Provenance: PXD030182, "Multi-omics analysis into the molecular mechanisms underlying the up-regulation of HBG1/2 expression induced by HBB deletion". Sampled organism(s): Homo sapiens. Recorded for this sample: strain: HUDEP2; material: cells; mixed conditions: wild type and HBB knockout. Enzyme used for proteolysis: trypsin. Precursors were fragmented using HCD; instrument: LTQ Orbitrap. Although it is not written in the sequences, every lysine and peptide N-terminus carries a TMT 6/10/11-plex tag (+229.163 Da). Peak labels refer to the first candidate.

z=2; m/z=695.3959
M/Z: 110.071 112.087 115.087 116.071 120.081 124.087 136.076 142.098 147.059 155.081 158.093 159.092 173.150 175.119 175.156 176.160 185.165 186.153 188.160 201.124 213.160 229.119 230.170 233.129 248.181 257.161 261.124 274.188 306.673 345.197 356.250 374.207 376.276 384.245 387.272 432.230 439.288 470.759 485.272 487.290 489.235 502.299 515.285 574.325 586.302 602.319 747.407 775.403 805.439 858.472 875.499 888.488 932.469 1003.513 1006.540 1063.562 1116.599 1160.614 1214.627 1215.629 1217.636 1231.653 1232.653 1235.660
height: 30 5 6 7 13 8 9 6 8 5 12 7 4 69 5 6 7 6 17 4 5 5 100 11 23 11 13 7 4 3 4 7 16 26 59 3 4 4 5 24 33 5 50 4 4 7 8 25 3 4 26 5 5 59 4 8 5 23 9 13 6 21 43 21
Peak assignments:
y1	175.119
y2	274.188
y3	387.272
y4	502.299
y7	875.499
y8	1006.540
y9	1063.562
b2	384.245
b3	515.285
b5	775.403
b6	888.488
b7	1003.513
b8	1116.599
y1-NH3	158.093
y2-NH3	257.161
y4-NH3	485.272
y7-NH3	858.472
a2	356.250
a3	487.290
a5	747.407
IV-CO internal	185.165
LD-CO internal	201.124
IV internal	213.160
LD internal	229.119
PY-CO internal	233.129
PY internal	261.124
PYL internal	374.207
PYLD internal	489.235
PYLDI internal	602.319
imm. R-NH3	112.087
imm. Y	136.076
cleaved tag	230.170
Ranking: {"PGMPYLDIVR": 0.99}
Modifications: only the fixed ones
Elemental formula: C61[13C]4H105N14[15N]O16S
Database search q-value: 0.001